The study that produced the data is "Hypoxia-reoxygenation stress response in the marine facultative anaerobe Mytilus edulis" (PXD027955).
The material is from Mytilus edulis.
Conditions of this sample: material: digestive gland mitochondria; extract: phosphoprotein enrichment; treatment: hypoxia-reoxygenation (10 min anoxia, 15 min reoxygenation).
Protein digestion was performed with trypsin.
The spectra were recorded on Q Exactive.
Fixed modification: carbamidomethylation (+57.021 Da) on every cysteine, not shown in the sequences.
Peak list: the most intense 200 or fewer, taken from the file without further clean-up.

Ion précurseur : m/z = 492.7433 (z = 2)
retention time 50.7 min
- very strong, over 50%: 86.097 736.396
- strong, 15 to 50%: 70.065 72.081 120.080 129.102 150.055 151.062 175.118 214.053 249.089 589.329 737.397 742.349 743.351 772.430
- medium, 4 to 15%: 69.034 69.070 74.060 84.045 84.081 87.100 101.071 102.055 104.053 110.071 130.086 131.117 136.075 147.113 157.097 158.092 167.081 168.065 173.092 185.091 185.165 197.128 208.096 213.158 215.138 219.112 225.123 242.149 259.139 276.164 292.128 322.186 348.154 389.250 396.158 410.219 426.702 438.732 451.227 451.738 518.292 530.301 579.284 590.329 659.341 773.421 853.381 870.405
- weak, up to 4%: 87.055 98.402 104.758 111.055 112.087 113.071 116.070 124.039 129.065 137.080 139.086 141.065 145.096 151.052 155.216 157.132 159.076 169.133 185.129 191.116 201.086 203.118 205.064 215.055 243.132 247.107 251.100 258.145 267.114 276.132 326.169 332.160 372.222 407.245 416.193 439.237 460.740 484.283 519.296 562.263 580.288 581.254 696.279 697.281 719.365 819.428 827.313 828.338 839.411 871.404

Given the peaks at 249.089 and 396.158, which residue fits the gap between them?
The gap equals 147.069 and corresponds to phenylalanine (F), which has a residue mass of 147.068.

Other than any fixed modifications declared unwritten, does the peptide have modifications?
Affirmative: oxidation on M2.

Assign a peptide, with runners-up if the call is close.
  TM[Oxidation]FAEITR | very strong, 99%

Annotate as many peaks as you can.
74.06 → a1
84.05 → imm E-H2O
86.10 → imm L/I
87.10 → imm L/I iso1
102.06 → imm E
104.05 → imm M
112.09 → imm R-NH3
120.08 → imm F
158.09 → y1-NH3
175.12 → y1
185.09 → b2-CH4SO
249.09 → b2
259.14 → y2-NH3
276.16 → y2
332.16 → b3-CH4SO
348.15 → int FAE
372.22 → y3-NH3
389.25 → y3
396.16 → b3
518.29 → y4
519.30 → y4 iso1
589.33 → y5
590.33 → y5 iso1
719.37 → y6-NH3
736.40 → y6
737.40 → y6 iso1
819.43 → y7-CH4SO

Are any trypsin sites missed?
Zero.